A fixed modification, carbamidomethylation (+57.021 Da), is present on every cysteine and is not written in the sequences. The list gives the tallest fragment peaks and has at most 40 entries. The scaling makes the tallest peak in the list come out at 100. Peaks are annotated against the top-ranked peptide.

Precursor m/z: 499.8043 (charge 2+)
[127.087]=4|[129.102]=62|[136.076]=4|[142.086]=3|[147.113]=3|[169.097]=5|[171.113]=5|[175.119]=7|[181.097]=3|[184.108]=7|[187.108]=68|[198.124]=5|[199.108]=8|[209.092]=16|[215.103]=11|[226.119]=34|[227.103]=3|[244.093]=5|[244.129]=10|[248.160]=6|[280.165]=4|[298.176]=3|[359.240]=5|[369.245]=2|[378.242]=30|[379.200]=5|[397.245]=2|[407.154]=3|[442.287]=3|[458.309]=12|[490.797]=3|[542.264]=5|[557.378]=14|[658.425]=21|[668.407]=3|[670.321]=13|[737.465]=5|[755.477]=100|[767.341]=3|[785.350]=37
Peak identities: y(1) +R = 175.119; y(3) +AL = 359.240; y(4) +V = 458.309; y(5) +V = 557.378; y(6) +T = 658.425; y(7) +P = 755.477; y(7)++ = 378.242; y(8)++ +K = 442.287; b(2) +DK = 244.129; y(7)-H2O = 737.465; b(2)-H2O = 226.119; b(2)-NH3 = 227.103; parent-H2O++ = 490.797; internal-VA = 171.113; internal-PT-H2O = 181.097; internal-PT = 199.108; internal-PTV-H2O = 280.165; internal-PTV = 298.176; internal-PTVV = 397.245
Peptide call: DKPTVVALR
Probability: 99%
Modified residues: none | Mass error: +2.0 ppm | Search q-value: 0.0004 | Protein: DNA-directed RNA polymerase subunit omega (rpoZ, Q2SY71) | Location: 42-50 | Species: Burkholderia thailandensis | Residues the ladder does not order: A7-L8

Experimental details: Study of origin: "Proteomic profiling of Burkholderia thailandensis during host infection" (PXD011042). Organisms in this study: Homo sapiens and Burkholderia thailandensis. Experimental condition: extract: total lysate (input); fraction: gel band 10. The peptides result from digestion with trypsin. The peptides were measured on Q Exactive.